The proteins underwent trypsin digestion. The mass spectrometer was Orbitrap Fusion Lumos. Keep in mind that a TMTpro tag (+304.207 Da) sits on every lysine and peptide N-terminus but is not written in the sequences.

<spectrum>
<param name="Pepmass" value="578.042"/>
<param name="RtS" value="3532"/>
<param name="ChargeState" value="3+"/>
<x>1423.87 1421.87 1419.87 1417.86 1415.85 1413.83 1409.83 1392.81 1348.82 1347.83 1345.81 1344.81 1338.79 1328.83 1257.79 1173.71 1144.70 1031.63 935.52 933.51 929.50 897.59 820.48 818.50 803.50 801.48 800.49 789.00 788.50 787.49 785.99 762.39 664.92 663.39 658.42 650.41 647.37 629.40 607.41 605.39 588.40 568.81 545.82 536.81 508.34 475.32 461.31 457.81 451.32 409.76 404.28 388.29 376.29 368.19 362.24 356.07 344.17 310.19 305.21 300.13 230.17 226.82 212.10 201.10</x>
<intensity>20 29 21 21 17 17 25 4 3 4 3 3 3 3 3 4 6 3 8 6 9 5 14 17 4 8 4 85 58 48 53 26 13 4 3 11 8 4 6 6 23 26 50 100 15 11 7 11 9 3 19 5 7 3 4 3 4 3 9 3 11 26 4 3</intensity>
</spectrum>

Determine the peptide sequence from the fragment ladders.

The neutral mass calculated from the precursor m/z 578.042 and charge 3+ is 1731.104 Da.

We read the y series from the C-terminus, starting from water plus a proton (19.018):
y1 451.32: +432.30 = K(+304.21)
y2 508.34: +57.02 = G
y3 607.41: +99.07 = V
y5 818.50: +211.09 = a gap, perhaps N + P
y7 1031.63: +213.13 = a gap, perhaps G + R, or N + V
y8 1144.70: +113.07 = L/I
y9 1257.79: +113.09 = L/I
y10 1328.83: +71.04 = A
Taking the last y ion from MH+ leaves 403.28 = V with the terminal +304.21

b series (read from the N-terminus; start 1.007, a proton):
b1 404.28: +403.27 = V with the terminal +304.21
b2 475.32: +71.04 = A
b3 588.40: +113.08 = L/I

Result: VALL(213.13 Da)(211.09 Da)VGK, incomplete where a mass is shown. Any L could be I.

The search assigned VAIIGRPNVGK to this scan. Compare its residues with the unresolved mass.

The gap of 213.13 is GR, calculated 213.123.
The gap of 211.09 is PN, calculated 211.096.
Calculated mass 1731.102 Da; observed 1731.104 Da.

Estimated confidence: secure, 99%
Labelled peaks: 588.40 (b3), 404.28 (b1), 818.50 (y5), 508.34 (y2), 664.92 (y10++), 457.81 (b6++), 475.32 (b2), 305.21 (cleaved tag), 451.32 (y1), 801.48 (y5-NH3), 376.29 (a1), 607.41 (y3), 1144.70 (y8), 897.59 (b6-NH3), 629.40 (y9++), 1328.83 (y10), 1031.63 (y7), 1257.79 (y9), 409.76 (y5++)